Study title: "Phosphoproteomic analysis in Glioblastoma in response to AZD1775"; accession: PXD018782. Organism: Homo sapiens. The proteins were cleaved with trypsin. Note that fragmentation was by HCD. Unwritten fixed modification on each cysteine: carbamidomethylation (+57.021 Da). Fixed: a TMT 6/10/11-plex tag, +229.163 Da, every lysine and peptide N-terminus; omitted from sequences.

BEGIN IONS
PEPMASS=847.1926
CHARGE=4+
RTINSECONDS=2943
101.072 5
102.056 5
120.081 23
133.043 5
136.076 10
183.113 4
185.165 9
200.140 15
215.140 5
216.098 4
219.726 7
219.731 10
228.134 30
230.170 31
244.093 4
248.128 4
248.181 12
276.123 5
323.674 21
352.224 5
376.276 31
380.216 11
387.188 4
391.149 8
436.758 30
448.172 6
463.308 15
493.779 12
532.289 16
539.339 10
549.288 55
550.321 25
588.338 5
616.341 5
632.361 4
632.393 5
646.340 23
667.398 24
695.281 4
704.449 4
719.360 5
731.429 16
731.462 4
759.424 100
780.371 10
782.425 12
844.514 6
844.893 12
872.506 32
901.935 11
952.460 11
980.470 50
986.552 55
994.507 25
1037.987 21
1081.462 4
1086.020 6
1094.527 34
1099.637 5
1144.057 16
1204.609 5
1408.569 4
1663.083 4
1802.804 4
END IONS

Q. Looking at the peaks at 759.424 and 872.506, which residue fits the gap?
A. Gap of 113.082 observed, consistent with residue mass 113.084 for leucine or isoleucine (L/I).

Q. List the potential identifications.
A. GFDPLLNLVLDGTIEYMRDPDDQYK (prob. 0.99)

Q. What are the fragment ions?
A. 101.072: imm. Q, 102.056: imm. E, 120.081: imm. F, 136.076: imm. Y, 200.140: internal LN-CO, 215.140: internal TI, 216.098: internal DQ-CO, 228.134: internal LN, 230.170: cleaved tag, 244.093: internal DQ, 376.276: y1, 387.188: internal LDGT, 539.339: y2, 549.288: b3, 646.340: b4, 667.398: y3, 731.429: a5, 759.424: b5, 780.371: y10^2+, 782.425: y4, 844.514: a6, 844.893: y11^2+, 872.506: b6, 980.470: y14^2+, 986.552: b7, 994.507: y6, 1037.987: y15^2+, 1086.020: y16-NH3^2+, 1094.527: y16^2+, 1099.637: b8, 1144.057: y17^2+

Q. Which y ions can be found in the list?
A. y1, y2, y3, y4, y6, y10, y11, y14, y15, y16 and y17.

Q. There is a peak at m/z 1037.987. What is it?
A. Peak m/z 1037.987 -> y15^2+: the last 15 residues (DGTIEYMRDPDDQYK), charge 2+.

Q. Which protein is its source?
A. U6 snRNA-associated Sm-like protein LSm7 (LSM7, Q9UK45), residues 39 to 63.